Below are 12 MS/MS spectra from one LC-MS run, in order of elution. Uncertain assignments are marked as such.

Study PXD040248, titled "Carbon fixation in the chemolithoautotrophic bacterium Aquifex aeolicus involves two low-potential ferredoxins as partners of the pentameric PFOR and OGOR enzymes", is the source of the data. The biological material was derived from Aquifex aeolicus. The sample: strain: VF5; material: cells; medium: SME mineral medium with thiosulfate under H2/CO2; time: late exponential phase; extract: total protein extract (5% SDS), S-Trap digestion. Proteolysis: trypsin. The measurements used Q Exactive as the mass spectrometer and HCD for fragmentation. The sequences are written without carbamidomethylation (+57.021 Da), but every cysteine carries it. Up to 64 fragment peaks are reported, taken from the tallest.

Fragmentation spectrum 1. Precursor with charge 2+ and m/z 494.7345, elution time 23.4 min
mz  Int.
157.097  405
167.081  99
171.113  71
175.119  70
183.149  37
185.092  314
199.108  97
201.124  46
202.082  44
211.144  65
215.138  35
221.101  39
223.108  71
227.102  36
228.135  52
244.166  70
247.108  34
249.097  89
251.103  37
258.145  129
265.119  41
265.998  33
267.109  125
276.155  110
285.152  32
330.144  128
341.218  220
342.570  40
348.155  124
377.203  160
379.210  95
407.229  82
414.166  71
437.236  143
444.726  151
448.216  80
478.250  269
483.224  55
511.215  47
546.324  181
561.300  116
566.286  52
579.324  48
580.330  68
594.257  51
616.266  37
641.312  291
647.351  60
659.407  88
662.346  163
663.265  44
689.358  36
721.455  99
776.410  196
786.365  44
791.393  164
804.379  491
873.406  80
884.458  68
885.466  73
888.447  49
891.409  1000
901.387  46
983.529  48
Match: PSYYTTEK, probability 0.99
Precursor error: -0.5 ppm
Intensity explained: 54%
From protein: CoA-binding domain-containing protein (aq_1869, O67717)
Fragment annotation:
157.097: a2+
167.081: b2-H2O+
185.092: b2+
223.108: int. SY-CO
247.108: int. YT-H2O
251.103: int. SY
258.145: y2-H2O+
265.119: int. YT
276.155: y2+
330.144: b3-H2O+
348.155: b3+
377.203: y3+
414.166: int. SYY
478.250: y4+
483.224: a4+
511.215: b4+
594.257: b5-H2O+
641.312: y5+
786.365: y6-H2O+
804.379: y6+
873.406: y7-H2O+
891.409: y7+

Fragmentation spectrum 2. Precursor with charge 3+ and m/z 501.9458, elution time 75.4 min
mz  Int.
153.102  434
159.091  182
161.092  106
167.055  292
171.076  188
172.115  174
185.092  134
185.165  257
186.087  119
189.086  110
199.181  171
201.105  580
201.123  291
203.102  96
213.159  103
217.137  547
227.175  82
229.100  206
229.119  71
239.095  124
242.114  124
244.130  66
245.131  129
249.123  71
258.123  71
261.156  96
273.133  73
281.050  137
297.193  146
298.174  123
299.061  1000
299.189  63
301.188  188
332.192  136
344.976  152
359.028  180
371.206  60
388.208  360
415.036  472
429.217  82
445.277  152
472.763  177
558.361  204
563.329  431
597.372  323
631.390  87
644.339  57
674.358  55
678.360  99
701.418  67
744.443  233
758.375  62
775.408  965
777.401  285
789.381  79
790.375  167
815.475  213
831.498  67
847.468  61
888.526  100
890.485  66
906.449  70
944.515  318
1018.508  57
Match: MITTIPSYPAKPGK, probability 0.75
Fragment annotation:
217.137: a2+
245.131: b2+
299.189: y6++
301.188: y3+
429.217: b4-H2O+
472.763: y9++
597.372: y6+
847.468: y8+
944.515: y9+

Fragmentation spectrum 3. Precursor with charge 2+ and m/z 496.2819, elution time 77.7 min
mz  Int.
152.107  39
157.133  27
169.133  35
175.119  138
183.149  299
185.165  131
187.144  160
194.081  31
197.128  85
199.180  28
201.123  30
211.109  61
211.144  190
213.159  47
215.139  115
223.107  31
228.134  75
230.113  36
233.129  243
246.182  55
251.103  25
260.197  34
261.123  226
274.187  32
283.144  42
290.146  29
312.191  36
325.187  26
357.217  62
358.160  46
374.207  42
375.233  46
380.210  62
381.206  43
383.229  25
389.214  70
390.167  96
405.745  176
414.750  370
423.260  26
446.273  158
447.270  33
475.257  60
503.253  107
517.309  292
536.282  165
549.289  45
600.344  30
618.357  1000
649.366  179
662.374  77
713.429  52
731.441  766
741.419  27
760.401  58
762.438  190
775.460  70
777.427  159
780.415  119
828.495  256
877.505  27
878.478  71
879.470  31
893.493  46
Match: YPLTAALSR, probability 0.99
Precursor error: -0.6 ppm
Intensity explained: 65%
From protein: Argininosuccinate synthase (argG, O67213)
Fragment annotation:
175.119: y1+
183.149: int. PL-CO
187.144: int. LT-CO
197.128: int. LT-H2O
201.123: int. LS
211.144: int. PL
215.139: int. LT
233.129: a2+
261.123: b2+
312.191: int. PLT
374.207: b3+
375.233: y3+
383.229: int. PLTA
405.745: y8-H2O++
414.750: y8++
446.273: y4+
475.257: b4+
517.309: y5+
600.344: y6-H2O+
618.357: y6+
713.429: y7-H2O+
731.441: y7+
828.495: y8+

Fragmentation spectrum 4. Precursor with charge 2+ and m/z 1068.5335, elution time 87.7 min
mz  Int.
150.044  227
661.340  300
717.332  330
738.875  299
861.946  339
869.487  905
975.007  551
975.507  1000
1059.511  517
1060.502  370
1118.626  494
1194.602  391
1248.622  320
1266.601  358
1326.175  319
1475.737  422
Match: ADIGGFVGHSSTHPDVVNAVR as its M+1 isotope, probability 0.60
Fragment annotation:
869.487: y8+
975.007: y19++
975.507: y19++ iso1
1266.601: b13+
1475.737: y14+

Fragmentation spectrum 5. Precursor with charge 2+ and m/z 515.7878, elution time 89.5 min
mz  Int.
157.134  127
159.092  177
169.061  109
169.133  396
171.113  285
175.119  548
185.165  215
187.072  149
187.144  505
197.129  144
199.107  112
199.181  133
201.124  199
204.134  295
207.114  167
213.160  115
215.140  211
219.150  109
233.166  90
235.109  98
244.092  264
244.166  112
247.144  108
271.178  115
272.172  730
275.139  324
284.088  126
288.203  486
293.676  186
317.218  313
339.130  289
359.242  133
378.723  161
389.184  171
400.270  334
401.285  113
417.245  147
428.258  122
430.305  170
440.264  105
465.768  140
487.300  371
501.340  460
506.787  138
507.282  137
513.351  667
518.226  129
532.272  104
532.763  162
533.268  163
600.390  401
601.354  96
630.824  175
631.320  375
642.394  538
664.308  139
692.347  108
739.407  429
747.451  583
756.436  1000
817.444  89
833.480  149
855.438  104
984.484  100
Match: (+27.99)-FVNELKPR, probability 0.85
Precursor error: +0.3 ppm
Intensity explained: 38%
From protein: Metallophosphoesterase TT1561-like domain-containing protein (aq_1956, O67769)
Fragment annotation:
175.119: y1+
247.144: a2+
272.172: y2+
275.139: b2+
378.723: y6++
389.184: b3+
400.270: y3+
428.258: y7++
506.787: precursor-H2O++
507.282: precursor-NH3++
513.351: y4+
518.226: b4+
631.320: b5+
642.394: y5+
739.407: y6-NH3+
756.436: y6+

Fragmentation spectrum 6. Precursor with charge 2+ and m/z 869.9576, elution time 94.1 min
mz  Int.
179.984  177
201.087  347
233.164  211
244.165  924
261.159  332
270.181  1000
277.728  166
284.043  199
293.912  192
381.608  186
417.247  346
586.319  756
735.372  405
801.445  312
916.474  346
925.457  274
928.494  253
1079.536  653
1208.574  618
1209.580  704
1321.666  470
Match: GVLFIEYDSKPGSTPK as its M+1 isotope, probability 0.99
Intensity explained: 75%
From protein: Methyltransferase regulatory domain-containing protein (aq_1085, O67177)
Fragment annotation:
233.164: int. LF-CO
244.165: y2+
261.159: int. LF
270.181: b3+
417.247: b4+
586.319: y6+
801.445: y8+
916.474: y9+
1079.536: y10+
1208.574: y11+
1209.580: y11+ iso1
1321.666: y12+

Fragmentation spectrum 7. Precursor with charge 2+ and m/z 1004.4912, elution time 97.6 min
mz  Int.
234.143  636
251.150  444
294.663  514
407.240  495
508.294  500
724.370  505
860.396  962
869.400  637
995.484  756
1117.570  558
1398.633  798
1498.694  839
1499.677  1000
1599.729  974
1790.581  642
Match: GVLHTTGGYMVQTYYTSK as its M+2 isotope, probability 0.60
Fragment annotation:
234.143: y2+
251.150: int. LH
407.240: b4+
508.294: b5+
860.396: y15-NH3++
1498.694: y13+
1599.729: y14+

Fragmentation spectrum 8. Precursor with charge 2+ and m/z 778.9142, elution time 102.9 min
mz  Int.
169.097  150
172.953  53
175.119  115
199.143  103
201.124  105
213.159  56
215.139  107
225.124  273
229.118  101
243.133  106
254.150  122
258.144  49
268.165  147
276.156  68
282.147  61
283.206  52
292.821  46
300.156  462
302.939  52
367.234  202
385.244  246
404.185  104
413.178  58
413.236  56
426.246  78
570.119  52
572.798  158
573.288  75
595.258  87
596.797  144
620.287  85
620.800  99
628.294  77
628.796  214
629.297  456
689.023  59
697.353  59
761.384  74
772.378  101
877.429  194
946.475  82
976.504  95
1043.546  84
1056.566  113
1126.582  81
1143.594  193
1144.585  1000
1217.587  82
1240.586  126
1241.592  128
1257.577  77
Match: ELGIPAVVGTGN(+0.98)ATEK, probability 0.80
Fragment annotation:
169.097: int. PA
199.143: int. VV
215.139: a2+
225.124: b2-H2O+
243.133: b2+
258.144: y2-H2O+
268.165: int. GIP
276.156: y2+
282.147: b3-H2O+
300.156: b3+
367.234: int. PAVV
385.244: a4+
413.236: b4+
572.798: y12++
620.287: y6+
877.429: y9+
976.504: y10+
1126.582: y12-H2O+
1144.585: y12+

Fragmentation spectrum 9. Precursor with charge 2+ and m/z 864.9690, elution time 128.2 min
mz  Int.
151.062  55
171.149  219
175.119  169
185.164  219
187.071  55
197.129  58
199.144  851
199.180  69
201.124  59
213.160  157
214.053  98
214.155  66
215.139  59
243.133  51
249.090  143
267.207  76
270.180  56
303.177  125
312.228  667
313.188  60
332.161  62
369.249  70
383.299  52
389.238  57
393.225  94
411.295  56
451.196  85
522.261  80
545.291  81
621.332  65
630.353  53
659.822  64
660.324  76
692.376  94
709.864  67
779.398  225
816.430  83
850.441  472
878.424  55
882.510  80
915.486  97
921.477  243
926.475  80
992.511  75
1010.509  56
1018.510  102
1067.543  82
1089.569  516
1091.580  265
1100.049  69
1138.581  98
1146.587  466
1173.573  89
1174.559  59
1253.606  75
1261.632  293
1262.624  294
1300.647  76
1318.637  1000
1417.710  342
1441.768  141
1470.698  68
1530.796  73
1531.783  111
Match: VVIVGN(+0.98)GPAAASAVEAFR, probability 0.99
Precursor error: +1.6 ppm
Intensity explained: 71%
From protein: NADH oxidase (nox, O67007)
Fragment annotation:
171.149: a2+
175.119: y1+
185.164: int. VI-CO
199.144: b2+
213.160: int. VI
270.180: int. IVG
312.228: b3+
369.249: int. VIVG
383.299: a4+
393.225: y3+
411.295: b4+
522.261: y4+
545.291: y11++
621.332: y5+
659.822: y14++
660.324: y14++ iso1
692.376: y6+
779.398: y7+
850.441: y8+
921.477: y9+
992.511: y10+
1089.569: y11+
1091.580: b13-NH3+
1146.587: y12+
1261.632: y13+
1300.647: y14-H2O+
1318.637: y14+
1417.710: y15+
1530.796: y16+

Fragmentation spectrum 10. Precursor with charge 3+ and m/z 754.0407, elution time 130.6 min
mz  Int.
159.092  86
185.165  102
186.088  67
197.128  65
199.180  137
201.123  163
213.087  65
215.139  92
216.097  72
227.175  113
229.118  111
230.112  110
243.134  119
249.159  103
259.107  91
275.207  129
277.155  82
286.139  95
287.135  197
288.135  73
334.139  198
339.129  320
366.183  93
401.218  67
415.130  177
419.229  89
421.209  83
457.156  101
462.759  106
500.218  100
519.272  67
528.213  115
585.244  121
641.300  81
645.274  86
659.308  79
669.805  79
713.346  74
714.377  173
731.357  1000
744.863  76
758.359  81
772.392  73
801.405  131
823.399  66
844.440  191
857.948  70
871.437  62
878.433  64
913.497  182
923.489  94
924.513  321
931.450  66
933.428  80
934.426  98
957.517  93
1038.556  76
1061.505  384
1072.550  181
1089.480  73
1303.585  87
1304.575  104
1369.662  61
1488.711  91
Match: TGQLSQYLDN(+0.98)TNPLSELTHK, probability 0.80
Fragment annotation:
287.135: b3+
462.759: y8++
714.377: y6+
823.399: y14++
878.433: y15-H2O++
924.513: y8+
1038.556: y9+
1369.662: y12+

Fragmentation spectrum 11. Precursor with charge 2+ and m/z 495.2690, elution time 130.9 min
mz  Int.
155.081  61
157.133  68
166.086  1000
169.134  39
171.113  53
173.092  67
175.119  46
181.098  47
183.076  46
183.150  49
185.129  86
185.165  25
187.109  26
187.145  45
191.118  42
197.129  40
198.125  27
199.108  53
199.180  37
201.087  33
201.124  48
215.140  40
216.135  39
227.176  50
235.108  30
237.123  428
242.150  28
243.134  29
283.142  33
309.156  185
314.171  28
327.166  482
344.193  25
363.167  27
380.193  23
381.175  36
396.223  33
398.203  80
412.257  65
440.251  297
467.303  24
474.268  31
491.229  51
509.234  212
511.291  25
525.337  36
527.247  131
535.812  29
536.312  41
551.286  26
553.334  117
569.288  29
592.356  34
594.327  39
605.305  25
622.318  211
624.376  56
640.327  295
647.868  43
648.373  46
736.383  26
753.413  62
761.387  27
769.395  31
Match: EAPTQILAF, probability 0.99
Precursor error: +0.5 ppm
Intensity explained: 74%
From protein: Lon protease (lon, O66605)
Fragment annotation:
157.133: int. LA-CO
166.086: y1+
171.113: int. PT-CO
173.092: a2+
181.098: int. PT-H2O
183.076: b2-H2O+
185.129: int. LA
199.108: int. PT
199.180: int. IL-CO
201.087: b2+
227.176: int. IL
237.123: y2+
242.150: int. QI
309.156: int. PTQ-H2O
327.166: int. PTQ
381.175: b4-H2O+
398.203: int. APTQ
440.251: int. PTQI
509.234: b5-H2O+
527.247: b5+
553.334: int. PTQIL
622.318: b6-H2O+
640.327: b6+
736.383: b7-NH3+
753.413: b7+

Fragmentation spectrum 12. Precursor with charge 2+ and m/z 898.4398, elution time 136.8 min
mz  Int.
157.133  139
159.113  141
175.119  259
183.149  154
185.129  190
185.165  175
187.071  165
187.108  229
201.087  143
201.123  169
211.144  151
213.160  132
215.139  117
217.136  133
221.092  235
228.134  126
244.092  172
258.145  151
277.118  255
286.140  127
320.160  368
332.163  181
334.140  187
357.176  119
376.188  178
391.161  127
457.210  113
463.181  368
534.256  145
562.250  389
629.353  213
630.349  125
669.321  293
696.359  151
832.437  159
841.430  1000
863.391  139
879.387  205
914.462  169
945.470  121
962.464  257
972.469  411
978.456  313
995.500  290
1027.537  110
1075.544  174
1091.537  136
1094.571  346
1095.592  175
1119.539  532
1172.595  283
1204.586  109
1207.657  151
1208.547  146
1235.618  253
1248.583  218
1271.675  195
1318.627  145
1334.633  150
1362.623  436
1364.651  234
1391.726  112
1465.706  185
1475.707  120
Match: YGVLNEFMPDFLGHR as its M+1 isotope, probability 0.99
Intensity explained: 31%
From protein: Hydrogenase large subunit (mbhL1, O66895)
Fragment annotation:
175.119: y1+
221.092: b2+
320.160: b3+
357.176: int. LNE
376.188: int. DFL
391.161: int. NEF
629.353: y5+
841.430: y7+
972.469: y8+
1119.539: y9+
1248.583: y10+
1362.623: y11+
1475.707: y12+